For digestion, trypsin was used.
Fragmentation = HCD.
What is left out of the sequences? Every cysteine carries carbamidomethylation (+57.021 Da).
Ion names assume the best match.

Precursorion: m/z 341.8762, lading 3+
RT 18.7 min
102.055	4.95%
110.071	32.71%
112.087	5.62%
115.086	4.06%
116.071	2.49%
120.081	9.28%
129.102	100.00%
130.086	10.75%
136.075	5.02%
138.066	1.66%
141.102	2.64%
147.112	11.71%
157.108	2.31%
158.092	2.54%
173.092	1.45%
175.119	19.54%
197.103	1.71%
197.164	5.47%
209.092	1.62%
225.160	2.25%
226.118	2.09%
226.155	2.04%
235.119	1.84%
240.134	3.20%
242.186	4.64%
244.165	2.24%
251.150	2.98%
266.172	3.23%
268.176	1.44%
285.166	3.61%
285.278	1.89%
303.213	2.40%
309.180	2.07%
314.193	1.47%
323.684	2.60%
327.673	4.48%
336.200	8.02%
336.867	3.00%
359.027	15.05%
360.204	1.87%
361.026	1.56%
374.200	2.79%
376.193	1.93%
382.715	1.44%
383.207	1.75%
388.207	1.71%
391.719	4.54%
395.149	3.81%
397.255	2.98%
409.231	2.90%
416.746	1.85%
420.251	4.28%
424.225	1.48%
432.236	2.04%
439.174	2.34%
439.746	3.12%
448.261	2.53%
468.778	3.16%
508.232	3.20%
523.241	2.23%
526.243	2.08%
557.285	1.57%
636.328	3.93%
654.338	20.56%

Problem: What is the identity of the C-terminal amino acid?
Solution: The residue is lysine (K).

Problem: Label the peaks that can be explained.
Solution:
y(1)-H2O	129.102
immonium H	110.071
y(5)	654.338
y(1)	147.112
y(1)-NH3	130.086
precursor-NH3^3	336.200
b(2)	242.186
y(6)^2	391.719
y(5)^2	327.673
internal PCH	395.149
internal PCHL	508.232
y(7)-NH3^2	439.746
y(3)	397.255
b(6)-NH3^2	374.200
y(7)^2	448.261
b(2)-NH3	225.160
internal KPCH	523.241
y(6)-NH3^2	383.207
y(4)	557.285
b(6)^2	382.715

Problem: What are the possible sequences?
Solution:
* KLKPCHLK (0.99)

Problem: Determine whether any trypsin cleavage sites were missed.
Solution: Yes, 1; the enzyme did not cut after K1.

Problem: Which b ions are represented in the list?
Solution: b2 and b6.

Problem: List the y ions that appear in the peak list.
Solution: y1, y3, y4, y5, y6 and y7.